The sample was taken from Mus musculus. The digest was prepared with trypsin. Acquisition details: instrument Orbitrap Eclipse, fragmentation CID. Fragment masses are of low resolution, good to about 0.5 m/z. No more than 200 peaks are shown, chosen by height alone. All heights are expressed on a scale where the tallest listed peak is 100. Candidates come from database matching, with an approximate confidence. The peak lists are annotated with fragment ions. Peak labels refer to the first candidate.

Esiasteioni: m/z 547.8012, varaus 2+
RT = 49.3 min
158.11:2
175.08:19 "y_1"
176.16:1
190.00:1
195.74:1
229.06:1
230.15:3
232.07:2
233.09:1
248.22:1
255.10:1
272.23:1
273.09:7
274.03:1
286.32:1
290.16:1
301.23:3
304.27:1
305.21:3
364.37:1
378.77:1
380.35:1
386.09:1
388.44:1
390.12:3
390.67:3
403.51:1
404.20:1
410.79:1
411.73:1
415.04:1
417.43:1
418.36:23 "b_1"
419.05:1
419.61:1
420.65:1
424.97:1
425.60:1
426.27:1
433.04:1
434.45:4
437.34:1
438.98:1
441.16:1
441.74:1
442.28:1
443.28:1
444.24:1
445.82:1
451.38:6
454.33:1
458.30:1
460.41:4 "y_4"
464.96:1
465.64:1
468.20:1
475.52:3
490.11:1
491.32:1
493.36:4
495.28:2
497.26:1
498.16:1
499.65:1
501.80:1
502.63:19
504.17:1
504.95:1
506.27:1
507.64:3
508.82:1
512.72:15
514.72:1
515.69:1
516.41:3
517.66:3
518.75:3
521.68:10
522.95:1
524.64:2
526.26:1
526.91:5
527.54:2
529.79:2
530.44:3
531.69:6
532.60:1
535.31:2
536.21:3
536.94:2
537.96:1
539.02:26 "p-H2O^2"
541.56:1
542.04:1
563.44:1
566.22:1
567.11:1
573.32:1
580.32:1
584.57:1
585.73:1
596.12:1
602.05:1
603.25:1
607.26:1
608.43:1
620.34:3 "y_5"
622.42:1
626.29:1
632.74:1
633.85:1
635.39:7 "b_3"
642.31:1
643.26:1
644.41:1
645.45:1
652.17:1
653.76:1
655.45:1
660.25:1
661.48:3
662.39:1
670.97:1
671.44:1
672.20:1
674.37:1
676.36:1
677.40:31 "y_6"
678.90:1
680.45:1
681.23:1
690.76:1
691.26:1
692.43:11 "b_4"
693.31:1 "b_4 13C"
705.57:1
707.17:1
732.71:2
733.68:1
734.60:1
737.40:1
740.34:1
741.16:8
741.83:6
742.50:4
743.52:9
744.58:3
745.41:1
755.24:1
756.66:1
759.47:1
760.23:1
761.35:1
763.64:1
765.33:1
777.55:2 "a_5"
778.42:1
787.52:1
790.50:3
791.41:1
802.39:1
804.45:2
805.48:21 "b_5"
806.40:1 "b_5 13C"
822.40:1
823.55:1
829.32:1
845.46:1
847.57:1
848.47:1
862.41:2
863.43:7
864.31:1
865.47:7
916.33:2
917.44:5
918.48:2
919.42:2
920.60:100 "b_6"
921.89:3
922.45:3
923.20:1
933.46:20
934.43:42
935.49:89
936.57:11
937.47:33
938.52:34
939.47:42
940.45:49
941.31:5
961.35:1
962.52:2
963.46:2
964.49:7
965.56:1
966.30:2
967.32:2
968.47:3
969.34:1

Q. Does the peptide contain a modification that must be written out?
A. Yes, the peptide bears a TMTpro tag on the N-terminus and carbamidomethylation on C3.

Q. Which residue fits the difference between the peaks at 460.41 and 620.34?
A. Here the gap is 159.93, a match for cysteine (C) with carbamidomethylation with its residue mass of 160.03.

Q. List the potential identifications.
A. [TMTpro]-IGC[Carbamidomethyl]GLDR, 0.98

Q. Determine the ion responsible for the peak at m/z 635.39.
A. m/z 635.39 is labelled b_3, which refers to the first 3 residues (IGC), charge 1+.

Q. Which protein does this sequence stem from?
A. ADP-ribose glycohydrolase OARD1 (Oard1, Q8R5F3), residues 120 to 126.

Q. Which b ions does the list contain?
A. b1, b3, b4, b5 and b6.

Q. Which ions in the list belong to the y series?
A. y1, y4, y5 and y6.